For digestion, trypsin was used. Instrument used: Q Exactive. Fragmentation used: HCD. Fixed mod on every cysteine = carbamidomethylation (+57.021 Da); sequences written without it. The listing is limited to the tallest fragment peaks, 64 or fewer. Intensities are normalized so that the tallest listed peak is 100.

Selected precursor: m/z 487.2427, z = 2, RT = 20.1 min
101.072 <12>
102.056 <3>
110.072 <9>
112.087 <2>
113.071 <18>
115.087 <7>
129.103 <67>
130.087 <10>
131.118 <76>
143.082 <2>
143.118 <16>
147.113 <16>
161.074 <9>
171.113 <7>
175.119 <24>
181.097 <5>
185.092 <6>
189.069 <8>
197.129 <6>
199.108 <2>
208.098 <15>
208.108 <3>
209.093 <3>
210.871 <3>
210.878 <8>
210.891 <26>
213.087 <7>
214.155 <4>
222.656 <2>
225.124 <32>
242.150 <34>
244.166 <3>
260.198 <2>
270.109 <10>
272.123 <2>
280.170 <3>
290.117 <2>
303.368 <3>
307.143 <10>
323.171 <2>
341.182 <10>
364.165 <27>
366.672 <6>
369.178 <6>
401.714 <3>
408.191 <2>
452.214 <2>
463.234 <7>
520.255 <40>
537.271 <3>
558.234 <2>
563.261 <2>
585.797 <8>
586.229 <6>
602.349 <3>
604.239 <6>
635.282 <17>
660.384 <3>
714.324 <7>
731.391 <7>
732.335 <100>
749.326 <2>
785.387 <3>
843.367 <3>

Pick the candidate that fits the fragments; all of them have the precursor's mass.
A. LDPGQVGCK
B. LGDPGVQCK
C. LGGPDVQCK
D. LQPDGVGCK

Answer: D

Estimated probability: 99%
Fragment ions: 101.072 immonium Q | 129.103 y1-H2O | 130.087 y1-NH3 | 147.113 y1 | 185.092 internal PD-CO | 213.087 internal PD | 214.155 a2 | 225.124 b2-NH3 | 242.150 b2 | 270.109 internal PDG | 272.123 internal DGV | 290.117 y2-NH3 | 307.143 y2 | 364.165 y3 | 366.672 y7^2+ | 369.178 internal PDGV | 463.234 y4 | 520.255 y5 | 586.229 internal PDGVGC | 635.282 y6 | 714.324 y7-H2O | 732.335 y7 | 843.367 y8-NH3